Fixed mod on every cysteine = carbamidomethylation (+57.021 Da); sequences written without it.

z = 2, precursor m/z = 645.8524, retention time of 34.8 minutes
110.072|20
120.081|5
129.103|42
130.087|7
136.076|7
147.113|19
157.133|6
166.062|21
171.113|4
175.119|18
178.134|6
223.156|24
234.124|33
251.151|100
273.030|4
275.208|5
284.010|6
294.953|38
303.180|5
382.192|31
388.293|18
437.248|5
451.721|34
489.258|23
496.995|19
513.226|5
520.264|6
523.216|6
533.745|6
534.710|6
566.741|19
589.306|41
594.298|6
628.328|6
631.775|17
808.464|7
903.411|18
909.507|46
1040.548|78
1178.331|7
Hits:
- LHMTGTFDLKK (confidence 0.99)
Modifications: none | Monoisotopic mass: 1289.6802 Da | Bonds covered: 7 of 10 | From protein: Serpin A12 (SERPINA12, Q8IW75) | Measured neutral mass: 1289.690 Da
Fragment annotation:
110.072|20 (immonium H)
120.081|5 (immonium F)
129.103|42 (y1-H2O)
130.087|7 (y1-NH3)
136.076|7 (unknown)
147.113|19 (y1)
157.133|6 (unknown)
166.062|21 (unknown)
171.113|4 (unknown)
175.119|18 (unknown)
178.134|6 (unknown)
223.156|24 (a2)
234.124|33 (unknown)
251.151|100 (b2)
273.030|4 (unknown)
275.208|5 (y2)
284.010|6 (unknown)
294.953|38 (unknown)
303.180|5 (unknown)
382.192|31 (b3)
388.293|18 (y3)
437.248|5 (unknown)
451.721|34 (unknown)
489.258|23 (unknown)
496.995|19 (unknown)
513.226|5 (unknown)
520.264|6 (unknown)
523.216|6 (unknown)
533.745|6 (unknown)
534.710|6 (unknown)
566.741|19 (unknown)
589.306|41 (y10²⁺)
594.298|6 (unknown)
628.328|6 (unknown)
631.775|17 (unknown)
808.464|7 (y7)
903.411|18 (b8)
909.507|46 (y8)
1040.548|78 (y9)
1178.331|7 (unknown)

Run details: Material from Homo sapiens was analysed. The proteins were cleaved with trypsin. Fragmentation technique: HCD.